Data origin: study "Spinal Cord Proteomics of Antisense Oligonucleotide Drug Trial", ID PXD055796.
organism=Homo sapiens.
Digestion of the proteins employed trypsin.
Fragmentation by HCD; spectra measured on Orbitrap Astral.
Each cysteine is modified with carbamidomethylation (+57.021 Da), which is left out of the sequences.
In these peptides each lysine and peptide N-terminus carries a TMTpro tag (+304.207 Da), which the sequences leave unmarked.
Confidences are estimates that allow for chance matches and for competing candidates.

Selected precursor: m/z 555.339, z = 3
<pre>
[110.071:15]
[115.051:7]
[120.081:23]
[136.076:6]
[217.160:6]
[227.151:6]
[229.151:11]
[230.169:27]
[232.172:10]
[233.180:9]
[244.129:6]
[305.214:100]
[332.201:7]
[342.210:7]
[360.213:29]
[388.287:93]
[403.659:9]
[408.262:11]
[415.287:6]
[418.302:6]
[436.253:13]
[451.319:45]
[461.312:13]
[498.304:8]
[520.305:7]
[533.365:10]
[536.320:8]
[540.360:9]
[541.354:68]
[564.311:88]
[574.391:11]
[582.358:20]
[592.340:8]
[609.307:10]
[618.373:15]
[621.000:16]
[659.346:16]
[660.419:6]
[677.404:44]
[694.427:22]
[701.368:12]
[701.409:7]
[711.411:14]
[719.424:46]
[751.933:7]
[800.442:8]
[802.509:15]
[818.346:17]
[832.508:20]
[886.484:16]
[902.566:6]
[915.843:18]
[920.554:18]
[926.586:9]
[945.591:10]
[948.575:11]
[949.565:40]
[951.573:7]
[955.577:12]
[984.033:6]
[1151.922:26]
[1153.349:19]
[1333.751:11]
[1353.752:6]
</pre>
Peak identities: y1 451.319 | y2 582.358 | y3^2+ 360.213 | b3 618.373 | b4 719.424 | b5 832.508 | b6 945.591 | b4-H2O 701.409 | Imm-H 110.071 | intact tag 305.214
What it could be:
#1 ELATLLHMK (98%)
Calculated mass: 1662.9988 Da
Explained intensity: 26%
Bond coverage: 6 of 8
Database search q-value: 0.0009
Protein match: Non-homologous end-joining factor 1 (NHEJ1, Q9H9Q4)
Protein positions: 152-160
Organism: Homo sapiens
Measured neutral mass: 1662.995 Da
Residues the ladder does not order: E1-A3